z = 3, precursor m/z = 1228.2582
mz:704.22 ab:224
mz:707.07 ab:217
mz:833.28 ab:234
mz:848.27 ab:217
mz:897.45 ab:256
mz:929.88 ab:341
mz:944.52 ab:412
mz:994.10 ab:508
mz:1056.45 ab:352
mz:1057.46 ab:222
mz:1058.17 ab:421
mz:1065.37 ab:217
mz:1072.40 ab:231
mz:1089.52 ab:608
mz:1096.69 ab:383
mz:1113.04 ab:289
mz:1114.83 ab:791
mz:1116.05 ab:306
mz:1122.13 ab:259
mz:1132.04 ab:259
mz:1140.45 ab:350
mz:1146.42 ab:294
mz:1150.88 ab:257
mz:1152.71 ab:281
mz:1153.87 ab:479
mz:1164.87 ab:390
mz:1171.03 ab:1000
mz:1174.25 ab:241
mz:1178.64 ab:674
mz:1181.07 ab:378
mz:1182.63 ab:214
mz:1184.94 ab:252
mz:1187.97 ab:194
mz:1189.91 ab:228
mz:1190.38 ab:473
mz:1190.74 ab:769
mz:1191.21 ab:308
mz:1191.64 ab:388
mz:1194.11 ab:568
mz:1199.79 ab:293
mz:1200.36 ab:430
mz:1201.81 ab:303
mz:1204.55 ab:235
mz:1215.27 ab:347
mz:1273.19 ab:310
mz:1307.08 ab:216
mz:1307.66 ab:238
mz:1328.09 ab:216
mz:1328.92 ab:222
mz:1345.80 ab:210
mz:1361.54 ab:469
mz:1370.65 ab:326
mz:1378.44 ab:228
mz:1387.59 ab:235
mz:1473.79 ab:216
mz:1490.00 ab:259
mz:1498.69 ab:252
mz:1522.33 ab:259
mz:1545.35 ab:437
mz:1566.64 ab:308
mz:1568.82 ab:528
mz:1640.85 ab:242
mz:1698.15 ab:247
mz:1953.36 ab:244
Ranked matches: {"GYPQQIQQQQQLQQQQQ[Deamidated]QQQQQQEQQWSR": 0.30, "GYPQQIQQQQQLQQQQQQ[Deamidated]QQQQQEQQWSR": 0.30, "GYPQQIQQQQQLQQQQ[Deamidated]QQQQQQQEQQWSR": 0.15}
The fragments leave the site open.
Fragment matches (first sequence):
| m/z | ion |
|---|---|
| 704.22 | y5 |
| 833.28 | y6 |
| 1089.52 | y8 |
| 1345.80 | y10 |
| 1473.79 | y11 |
| 929.88 | y14^2 |
| 994.10 | y15^2 |
| 1058.17 | y16^2 |
| 1122.13 | y17^2 |
| 1178.64 | y18^2 |
| 1307.08 | y20^2 |
| 1370.65 | y21^2 |
| 1498.69 | y23^2 |
| 1568.82 | b13 |
| 1361.54 | b22^2 |
| 1072.40 | y8-NH3 |
| 1113.04 | y17-H2O^2 |
| 1182.63 | b10-NH3 |
| 1096.69 | b18-H2O^2 |
| 1545.35 | b25-H2O^2 |

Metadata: The sample comes from Arabidopsis thaliana. Experimental condition: strain: Col-0; material: seedlings; time: 12 days growth; extract: Strep-Tactin affinity purification of TST-AGO1 complexes. For digestion, trypsin was used. Tandem mass spectra were obtained on Orbitrap Fusion by means of CID fragmentation. MS2 resolution: low (0.5 m/z tolerance).